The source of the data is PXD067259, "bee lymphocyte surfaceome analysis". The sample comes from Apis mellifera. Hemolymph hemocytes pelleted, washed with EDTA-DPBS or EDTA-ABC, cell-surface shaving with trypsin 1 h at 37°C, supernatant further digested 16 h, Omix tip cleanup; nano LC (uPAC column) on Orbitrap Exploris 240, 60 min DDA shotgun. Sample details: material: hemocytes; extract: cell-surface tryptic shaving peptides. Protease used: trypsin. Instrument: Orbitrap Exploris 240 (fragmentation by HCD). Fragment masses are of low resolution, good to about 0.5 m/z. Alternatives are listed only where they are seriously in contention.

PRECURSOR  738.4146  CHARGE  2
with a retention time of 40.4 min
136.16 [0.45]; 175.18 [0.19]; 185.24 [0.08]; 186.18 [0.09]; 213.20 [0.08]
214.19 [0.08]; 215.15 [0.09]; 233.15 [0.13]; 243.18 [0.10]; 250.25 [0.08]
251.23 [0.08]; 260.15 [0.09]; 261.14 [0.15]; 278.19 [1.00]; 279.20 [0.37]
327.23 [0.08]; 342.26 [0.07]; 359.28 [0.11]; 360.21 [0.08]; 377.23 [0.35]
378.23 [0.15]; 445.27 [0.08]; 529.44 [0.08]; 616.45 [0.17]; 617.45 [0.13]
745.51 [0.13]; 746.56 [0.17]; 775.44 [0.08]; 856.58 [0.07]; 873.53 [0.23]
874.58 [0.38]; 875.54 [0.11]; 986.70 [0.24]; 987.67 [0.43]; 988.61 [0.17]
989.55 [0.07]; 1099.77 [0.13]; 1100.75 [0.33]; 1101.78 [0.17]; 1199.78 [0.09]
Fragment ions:
ion	m/z
y1 +R	175.18
y5	529.44
y6 +S	616.45
y7 +E	745.51
y8 +Q	873.53
y9 +L	986.70
y10 +L	1099.77
b2 +YN	278.19
b3 +V	377.23
y3-NH3	342.26
y8-NH3	856.58
b2-H2O	260.15
b2-NH3	261.14
a2	250.25
y3 or b3-H2O	359.28
Ranking: {"YNVLLQESGIALR": "99%"}
Mods: none; Error: +0.2 ppm; Backbone bonds with an ion: 8 of 12; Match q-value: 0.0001; Source protein: thioredoxin-dependent peroxiredoxin (408540, A0A7M6UPE5); Observed mass: 1474.815 Da; Residues the ladder does not order: Y1-N2, G9-L12